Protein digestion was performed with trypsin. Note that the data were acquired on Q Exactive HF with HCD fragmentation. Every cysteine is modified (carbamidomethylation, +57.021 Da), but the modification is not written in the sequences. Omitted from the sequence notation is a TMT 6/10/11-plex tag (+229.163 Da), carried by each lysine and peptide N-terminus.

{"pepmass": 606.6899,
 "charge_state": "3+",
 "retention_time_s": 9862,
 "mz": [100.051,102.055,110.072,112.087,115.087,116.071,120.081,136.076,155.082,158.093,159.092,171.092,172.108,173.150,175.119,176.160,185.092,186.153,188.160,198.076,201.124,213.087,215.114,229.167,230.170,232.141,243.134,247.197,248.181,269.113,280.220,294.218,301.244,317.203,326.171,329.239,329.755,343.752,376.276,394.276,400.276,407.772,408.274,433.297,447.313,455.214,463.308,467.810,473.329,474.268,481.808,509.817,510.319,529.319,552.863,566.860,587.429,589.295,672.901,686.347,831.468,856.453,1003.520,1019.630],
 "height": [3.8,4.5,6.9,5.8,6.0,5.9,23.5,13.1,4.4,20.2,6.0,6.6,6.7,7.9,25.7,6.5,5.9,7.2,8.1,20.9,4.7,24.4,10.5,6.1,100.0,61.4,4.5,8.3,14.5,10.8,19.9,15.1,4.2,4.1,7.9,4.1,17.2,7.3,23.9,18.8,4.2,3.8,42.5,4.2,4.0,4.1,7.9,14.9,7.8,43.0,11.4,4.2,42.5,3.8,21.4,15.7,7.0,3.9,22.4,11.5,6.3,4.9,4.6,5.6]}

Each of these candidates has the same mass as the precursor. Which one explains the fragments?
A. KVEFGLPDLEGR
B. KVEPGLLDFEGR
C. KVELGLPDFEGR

Answer: A
Matched fragment ions of the b and y series: 16 for A, 7 for B and 7 for C.

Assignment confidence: 0.99
Matched peaks: 102.055 -> Imm-E, 112.087 -> Imm-R-17, 120.081 -> Imm-F, 158.093 -> y1-17, 175.119 -> y1, 185.092 -> int. PD-28, 213.087 -> int. PD, 215.114 -> y2-17, 230.170 -> intact tag, 232.141 -> y2, 243.134 -> int. LE, 294.218 -> b1^2, 326.171 -> int. LPD, 343.752 -> b2^2, 408.274 -> b3^2, 455.214 -> int. PDLE, 474.268 -> y4, 481.808 -> b4^2, 510.319 -> b5^2, 566.860 -> b6^2, 587.429 -> b1, 589.295 -> y5, 672.901 -> b8^2, 686.347 -> y6, 856.453 -> y8, 1003.520 -> y9, 1019.630 -> b5